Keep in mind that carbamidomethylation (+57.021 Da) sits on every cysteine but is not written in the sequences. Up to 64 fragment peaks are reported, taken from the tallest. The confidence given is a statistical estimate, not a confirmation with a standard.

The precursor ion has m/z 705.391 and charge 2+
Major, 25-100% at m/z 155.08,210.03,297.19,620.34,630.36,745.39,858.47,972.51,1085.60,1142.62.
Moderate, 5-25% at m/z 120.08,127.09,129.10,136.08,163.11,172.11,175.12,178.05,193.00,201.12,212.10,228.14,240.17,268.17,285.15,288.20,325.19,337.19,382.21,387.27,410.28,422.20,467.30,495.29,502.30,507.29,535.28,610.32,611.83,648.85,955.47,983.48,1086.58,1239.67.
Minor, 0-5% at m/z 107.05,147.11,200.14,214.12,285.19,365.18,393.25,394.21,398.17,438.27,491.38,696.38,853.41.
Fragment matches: {"972.51": "y8", "745.39": "y6", "620.34": "y11(2+)", "858.47": "y7", "630.36": "y5", "1142.62": "y10", "297.19": "a4", "155.08": "internal-GP", "1085.60": "y9", "387.27": "y3", "410.28": "a5", "175.12": "y1", "648.85": "y12(2+)", "268.17": "b3", "212.10": "internal-GPG", "325.19": "b4", "382.21": "internal-PGLN", "535.28": "b6-NH3", "127.09": "internal-GP-CO", "288.20": "y2", "240.17": "a3", "610.32": "internal-PGLNID", "495.29": "internal-PGLNI", "611.83": "y11-NH3(2+)", "1239.67": "y11", "228.14": "internal-LN", "502.30": "y4", "285.15": "internal-GLN", "200.14": "internal-LN-CO", "438.27": "b5", "696.38": "p-H2O(2+)"}
Candidate: LGPGLNIDQDVIR 99%
Modifications: none
Molecular formula: C61H104N18O20
Explained intensity: 79%
Bond coverage: 12 of 12
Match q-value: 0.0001
Measured neutral mass: 1408.767 Da

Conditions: Enzymatic digestion was performed using trypsin. The measurements used Q Exactive as the mass spectrometer and HCD for fragmentation.